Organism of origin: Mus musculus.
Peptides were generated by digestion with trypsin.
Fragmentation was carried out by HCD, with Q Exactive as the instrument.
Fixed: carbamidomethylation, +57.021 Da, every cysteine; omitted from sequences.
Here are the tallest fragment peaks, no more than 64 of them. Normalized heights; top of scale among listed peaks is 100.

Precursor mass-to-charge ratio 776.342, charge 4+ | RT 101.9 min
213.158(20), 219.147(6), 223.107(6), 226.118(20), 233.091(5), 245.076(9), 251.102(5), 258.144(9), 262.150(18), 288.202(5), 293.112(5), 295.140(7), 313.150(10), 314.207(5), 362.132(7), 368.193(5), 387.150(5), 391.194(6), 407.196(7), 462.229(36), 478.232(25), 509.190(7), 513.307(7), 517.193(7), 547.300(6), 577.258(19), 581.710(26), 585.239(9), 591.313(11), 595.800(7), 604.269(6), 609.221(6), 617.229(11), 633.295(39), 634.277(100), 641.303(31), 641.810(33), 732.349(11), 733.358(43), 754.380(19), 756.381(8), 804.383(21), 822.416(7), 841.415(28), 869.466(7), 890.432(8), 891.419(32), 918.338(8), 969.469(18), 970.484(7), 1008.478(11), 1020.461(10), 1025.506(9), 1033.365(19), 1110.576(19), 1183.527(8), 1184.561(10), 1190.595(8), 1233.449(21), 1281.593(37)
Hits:
- NSM[Oxidation]HVDM[Oxidation]ADEAYSIGPAPSQQSYLAMEK | 0.90
Modifications: oxidation on M3 and oxidation on M7; Formula: C130H200N34O48S3; Share of listed intensity explained: 41%; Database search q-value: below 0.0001; Protein's organism: Mus musculus; Precursor neutral mass: 3101.339 Da
Peak labels:
mz,ion
226.118,int. GPA
258.144,y2-H2O
295.140,int. PSQ-H2O
313.150,int. PSQ
387.150,int. ADEA
407.196,y3
478.232,y4
517.193,b9(2+)
581.710,b10(2+)
585.239,b5
591.313,y5
617.229,b11(2+)
641.303,y11(2+)
641.810,y11(2+) isotope
754.380,y6
841.415,y7
918.338,b8
969.469,y8
1033.365,b9
1184.561,y10
1233.449,b11
1281.593,y11